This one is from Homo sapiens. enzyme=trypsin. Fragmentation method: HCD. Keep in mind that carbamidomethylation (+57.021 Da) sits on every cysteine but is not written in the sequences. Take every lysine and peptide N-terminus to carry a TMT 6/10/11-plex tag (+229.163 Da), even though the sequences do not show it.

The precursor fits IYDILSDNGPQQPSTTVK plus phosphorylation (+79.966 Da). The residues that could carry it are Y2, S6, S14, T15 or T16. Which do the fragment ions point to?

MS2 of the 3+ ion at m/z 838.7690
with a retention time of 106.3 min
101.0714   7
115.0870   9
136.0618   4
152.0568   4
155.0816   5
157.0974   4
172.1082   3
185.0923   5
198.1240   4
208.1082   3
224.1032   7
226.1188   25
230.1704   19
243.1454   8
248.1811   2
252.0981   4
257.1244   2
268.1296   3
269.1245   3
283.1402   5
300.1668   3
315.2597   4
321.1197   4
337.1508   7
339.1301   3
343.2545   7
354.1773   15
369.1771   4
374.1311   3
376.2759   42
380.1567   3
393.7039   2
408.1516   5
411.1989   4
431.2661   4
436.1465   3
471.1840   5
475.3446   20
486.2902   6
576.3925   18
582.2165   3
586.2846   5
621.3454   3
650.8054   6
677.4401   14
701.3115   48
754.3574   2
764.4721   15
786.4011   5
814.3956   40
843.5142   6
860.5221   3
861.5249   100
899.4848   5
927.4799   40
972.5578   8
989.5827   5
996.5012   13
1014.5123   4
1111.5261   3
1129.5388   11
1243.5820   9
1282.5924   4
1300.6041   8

The modification lies on Y2, hence IY(ph)DILSDNGPQQPSTTVK. It is Y2, and not S6, that fits b3 at 701.3115, b4 at 814.3956 and b5 at 927.4799. With the modification on Y2 there is a fit to b3 at 701.3115, y6 at 861.5249 and b5 at 927.4799; with it on S14 there is not. Judged by b3 at 701.3115, y6 at 861.5249 and b5 at 927.4799, the fit is to Y2 and not to T15.

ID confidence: 0.99
Peak assignments:
Q immonium: 101.0714
internal GP: 155.0816
internal PS-CO: 157.0974
internal PS: 185.0923
internal PQ-CO: 198.1240
internal PQ: 226.1188
intact tag: 230.1704
internal QQ: 257.1244
internal NGP: 269.1245
internal GPQ: 283.1402
a1: 315.2597
b1: 343.2545
internal PQQ: 354.1773
internal SDNG: 374.1311
y1: 376.2759
internal GPQQ: 411.1989
y6++: 431.2661
y2: 475.3446
y7-H2O++: 486.2902
y3: 576.3925
b2: 586.2846
y4: 677.4401
b3: 701.3115
y5: 764.4721
a4: 786.4011
b4: 814.3956
y6-H2O: 843.5142
y6: 861.5249
a5: 899.4848
b5: 927.4799
y7-NH3: 972.5578
y7: 989.5827
b6-H2O: 996.5012
b6: 1014.5123
b7-H2O: 1111.5261
b7: 1129.5388
b8: 1243.5820
b9-H2O: 1282.5924
b9: 1300.6041